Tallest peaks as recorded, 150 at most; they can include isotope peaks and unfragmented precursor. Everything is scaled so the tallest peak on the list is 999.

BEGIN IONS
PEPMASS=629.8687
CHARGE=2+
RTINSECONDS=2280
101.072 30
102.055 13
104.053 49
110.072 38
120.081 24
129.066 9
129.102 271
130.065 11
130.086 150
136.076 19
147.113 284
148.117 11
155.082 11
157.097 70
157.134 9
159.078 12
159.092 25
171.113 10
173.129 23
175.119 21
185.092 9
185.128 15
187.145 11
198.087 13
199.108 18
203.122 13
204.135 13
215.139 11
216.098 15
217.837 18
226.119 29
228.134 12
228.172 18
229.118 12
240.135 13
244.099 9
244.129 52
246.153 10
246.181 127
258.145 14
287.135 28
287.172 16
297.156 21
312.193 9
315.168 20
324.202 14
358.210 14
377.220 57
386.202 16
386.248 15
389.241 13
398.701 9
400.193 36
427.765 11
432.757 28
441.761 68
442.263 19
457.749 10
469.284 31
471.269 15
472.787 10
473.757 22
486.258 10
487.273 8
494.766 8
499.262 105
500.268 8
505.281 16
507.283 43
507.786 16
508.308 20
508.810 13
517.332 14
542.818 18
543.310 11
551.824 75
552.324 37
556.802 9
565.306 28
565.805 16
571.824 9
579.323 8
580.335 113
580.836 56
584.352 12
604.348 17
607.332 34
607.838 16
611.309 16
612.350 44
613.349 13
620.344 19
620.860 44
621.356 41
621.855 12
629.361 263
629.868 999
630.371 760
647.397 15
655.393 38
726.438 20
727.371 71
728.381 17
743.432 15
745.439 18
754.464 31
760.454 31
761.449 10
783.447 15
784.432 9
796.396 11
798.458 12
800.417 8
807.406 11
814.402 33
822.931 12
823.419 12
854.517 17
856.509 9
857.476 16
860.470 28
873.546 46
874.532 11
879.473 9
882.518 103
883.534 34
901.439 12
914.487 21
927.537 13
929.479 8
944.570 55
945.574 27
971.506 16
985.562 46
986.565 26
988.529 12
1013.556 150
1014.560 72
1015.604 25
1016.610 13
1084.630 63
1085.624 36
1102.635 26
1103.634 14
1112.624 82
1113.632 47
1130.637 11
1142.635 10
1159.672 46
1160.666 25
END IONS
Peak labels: 101.072 [Q immonium]; 104.053 [M immonium]; 129.102 [a2]; 130.086 [y1-NH3]; 147.113 [y1]; 148.117 [y1 iso1]; 157.097 [b2]; 157.134 [AL-CO internal]; 159.078 [SA internal]; 185.128 [AL internal]; 198.087 [GSA-H2O internal]; 216.098 [GSA internal]; 226.119 [b3-H2O]; 228.134 [VQ internal]; 228.172 [y2-H2O]; 244.129 [b3]; 246.181 [y2]; 287.135 [GSAA internal]; 287.172 [a4]; 297.156 [b4-H2O]; 315.168 [b4]; 358.210 [a5]; 377.220 [y3]; 386.202 [b5]; 432.757 [b9-H2O^2]; 441.761 [b9^2]; 442.263 [b9^2 iso1]; 472.787 [y8^2]; 487.273 [y4-H2O]; 505.281 [y4]; 507.283 [b10^2]; 507.786 [b10^2 iso1]; 508.308 [y9^2]; 508.810 [y9^2 iso1]; 542.818 [y10-H2O^2]; 543.310 [y10-NH3^2]; 551.824 [y10^2]; 552.324 [y10^2 iso1]; 571.824 [y11-NH3^2]; 580.335 [y11^2]; 580.836 [y11^2 iso1]; 604.348 [y5]; 620.860 [precursor-H2O^2]; 621.356 [precursor-H2O^2 iso1]; 621.855 [precursor-H2O^2 iso2]; 629.868 [precursor^2]; 630.371 [precursor^2 iso1]; 655.393 [b7]; 743.432 [y6-NH3]; 754.464 [b8]; 760.454 [y6]; 854.517 [a9]; 856.509 [y7-NH3]; 882.518 [b9]; 927.537 [y8-NH3]; 944.570 [y8]; 945.574 [y8 iso1]; 985.562 [a10]; 986.565 [a10 iso1]; 1013.556 [b10]; 1014.560 [b10 iso1]; 1015.604 [y9]; 1016.610 [y9 iso1]; 1084.630 [y10-H2O]; 1085.624 [y10-H2O iso1]; 1102.635 [y10]; 1103.634 [y10 iso1]; 1112.624 [b11]; 1113.632 [b11 iso1]; 1142.635 [y11-NH3]; 1159.672 [y11]; 1160.666 [y11 iso1]
Candidate sequences:
* VGSAALRVQMVK, probability 0.99
Modifications: none | Chemical formula: C54H99N17O15S | Error: +0.1 ppm | Precursor neutral mass: 1257.723 Da | Order not fixed by the main ion series: none
Likely interfering peptide: RGGEVLDSSQDDIKLEK/3 at m/z 630.33, with 389.241 [y3]; 400.193 [b4]; 499.262 [b5]; 517.332 [y4]; 612.350 [b6]; 727.371 [b7]; 814.402 [b8]; 860.470 [y7]; 901.439 [b9]; 988.529 [y8]

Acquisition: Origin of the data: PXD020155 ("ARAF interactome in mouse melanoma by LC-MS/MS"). The sample derives from Mus musculus. Sample conditions: strain: NRAS-mutated mouse melanoma cells; material: cultured melanoma cells; medium: HAM F-12 with 10% fetal bovine serum; extract: anti-ARAF immunoprecipitation, on-bead tryptic digest. Cleavage enzyme: trypsin. Fragmentation was carried out by HCD, with Q Exactive HF-X as the instrument.